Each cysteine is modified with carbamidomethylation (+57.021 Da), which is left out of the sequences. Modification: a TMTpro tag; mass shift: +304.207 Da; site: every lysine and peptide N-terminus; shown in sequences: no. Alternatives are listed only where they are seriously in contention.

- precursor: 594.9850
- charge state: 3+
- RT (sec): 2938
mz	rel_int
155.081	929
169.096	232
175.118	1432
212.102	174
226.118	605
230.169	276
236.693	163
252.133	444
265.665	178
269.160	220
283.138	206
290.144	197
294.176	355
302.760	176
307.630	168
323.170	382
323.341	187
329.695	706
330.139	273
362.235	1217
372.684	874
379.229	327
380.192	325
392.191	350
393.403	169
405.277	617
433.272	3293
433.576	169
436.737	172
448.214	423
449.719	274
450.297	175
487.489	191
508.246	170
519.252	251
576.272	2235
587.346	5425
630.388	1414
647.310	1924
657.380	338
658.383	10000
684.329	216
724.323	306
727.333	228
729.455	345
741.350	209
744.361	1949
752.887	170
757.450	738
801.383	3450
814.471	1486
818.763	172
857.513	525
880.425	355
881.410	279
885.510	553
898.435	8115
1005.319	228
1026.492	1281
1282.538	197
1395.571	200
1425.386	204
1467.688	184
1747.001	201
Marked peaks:
* 175.118 = y1
* 290.144 = y2
* 448.214 = y4
* 519.252 = y5
* 576.272 = y6
* 647.310 = y7
* 744.361 = y8
* 372.684 = y8^2
* 801.383 = y9
* 898.435 = y10
* 449.719 = y10^2
* 1026.492 = y12
* 362.235 = b1
* 433.272 = b2
* 587.346 = b4
* 658.383 = b5
* 757.450 = b6
* 814.471 = b7
* 885.510 = b8
* 330.139 = y3-NH3
* 727.333 = y8-NH3
* 392.191 = y9-H2O^2
* 880.425 = y10-H2O
* 881.410 = y10-NH3
* 405.277 = a2
* 630.388 = a5
* 729.455 = a6
* 857.513 = a8
* 155.081 = internal PG
* 169.096 = internal AP
* 226.118 = internal APG
* 252.133 = internal PGP
* 283.138 = internal GAPG
* 323.170 = internal APGP
* 380.192 = internal PGPAG
Candidate peptides:
* GAPGAVGAPGPAGATGDR (0.99)
Modifications: only the fixed ones
Chemical formula: C69[13C]7H124N22[15N]2O25
Error: -0.7 ppm
Matched intensity: 89%
Protein match: Collagen alpha-2(I) chain (COL1A2, P08123)
Position in protein: 676-693
Precursor neutral mass: 1781.933 Da
Residues the ladder does not order: P3-G4, T15-G16

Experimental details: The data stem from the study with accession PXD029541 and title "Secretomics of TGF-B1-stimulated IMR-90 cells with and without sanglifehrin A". The biological source of the sample is Homo sapiens. Sample details: strain: IMR-90; material: lung fibroblast culture supernatant (secretome); method: TMT multiplexed, Orbitrap Fusion Lumos; extract: tryptic peptides. The protease used was trypsin.